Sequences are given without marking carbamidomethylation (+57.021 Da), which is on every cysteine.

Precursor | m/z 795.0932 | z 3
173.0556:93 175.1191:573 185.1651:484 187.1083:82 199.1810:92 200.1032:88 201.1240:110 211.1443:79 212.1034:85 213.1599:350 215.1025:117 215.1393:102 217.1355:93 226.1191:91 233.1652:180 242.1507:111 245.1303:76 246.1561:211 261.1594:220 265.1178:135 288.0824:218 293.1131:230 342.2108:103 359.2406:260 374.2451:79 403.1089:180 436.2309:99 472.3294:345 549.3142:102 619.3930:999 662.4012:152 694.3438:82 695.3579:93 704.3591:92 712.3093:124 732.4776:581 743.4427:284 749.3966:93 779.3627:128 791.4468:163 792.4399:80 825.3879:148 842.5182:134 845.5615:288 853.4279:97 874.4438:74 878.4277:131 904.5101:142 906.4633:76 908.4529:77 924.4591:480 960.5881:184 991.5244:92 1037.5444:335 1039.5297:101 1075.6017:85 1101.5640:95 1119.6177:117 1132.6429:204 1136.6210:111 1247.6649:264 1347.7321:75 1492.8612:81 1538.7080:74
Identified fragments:
175.12 → y1
246.16 → y2
359.24 → y3
472.33 → y4
619.39 → y5
732.48 → y6
845.56 → y7
960.59 → y8
1132.64 → y10
1247.66 → y11
213.16 → b2
695.36 → b6
853.43 → b8
924.46 → b9
1037.54 → b10
1136.62 → b11
1538.71 → b15
342.21 → y3-17
185.17 → a2
173.06 → DG internal
187.11 → VD-28 internal
215.10 → VD internal
217.14 → LM-28 internal
233.17 → LF-28 internal
242.15 → GAI internal
245.13 → LM internal
261.16 → LF internal
288.08 → DGD internal
374.25 → LLF internal
403.11 → DGDD internal
Candidate: VLMVDHTGAIVDGDDLLFIIAR
Certainty: firm, 99%
Other candidates: none
PTMs: none
Elemental formula: C107H175N27O32S
Calculated monoisotopic mass: 2382.2617 Da
Intensity explained: 66%
Cleavages seen: 15 of 21
Stretches of unproven order: V1-L2, M3-H6, T7-G8, G13-D14

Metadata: Proteins were proteolysed with trypsin. Recorded with HCD fragmentation (instrument: Q Exactive).